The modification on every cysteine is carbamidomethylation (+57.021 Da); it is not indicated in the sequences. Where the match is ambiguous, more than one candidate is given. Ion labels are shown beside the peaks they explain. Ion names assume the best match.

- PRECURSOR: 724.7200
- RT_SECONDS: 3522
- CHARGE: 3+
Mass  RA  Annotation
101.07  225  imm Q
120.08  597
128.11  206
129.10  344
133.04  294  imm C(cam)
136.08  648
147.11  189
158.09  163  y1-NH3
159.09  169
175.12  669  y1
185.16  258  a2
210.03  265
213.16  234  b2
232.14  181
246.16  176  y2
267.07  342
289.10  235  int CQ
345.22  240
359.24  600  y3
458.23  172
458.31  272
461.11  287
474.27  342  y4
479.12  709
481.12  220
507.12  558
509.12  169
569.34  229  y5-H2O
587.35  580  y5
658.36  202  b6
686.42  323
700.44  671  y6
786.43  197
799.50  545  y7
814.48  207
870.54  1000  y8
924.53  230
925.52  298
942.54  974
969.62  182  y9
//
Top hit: LVAM(ox)NLQECQVAVLLDLAR
How sure: confident
Close rivals: -
Formula: C93H162N26O29S2; Monoisotopic mass: 2171.1442 Da; Mass error: -2.8 ppm; Explained intensity: 46%; Organism: Homo sapiens

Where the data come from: Organism(s): Homo sapiens. The sample: material: ejaculated spermatozoa. Protease for the digest: trypsin. The method of fragmentation was HCD.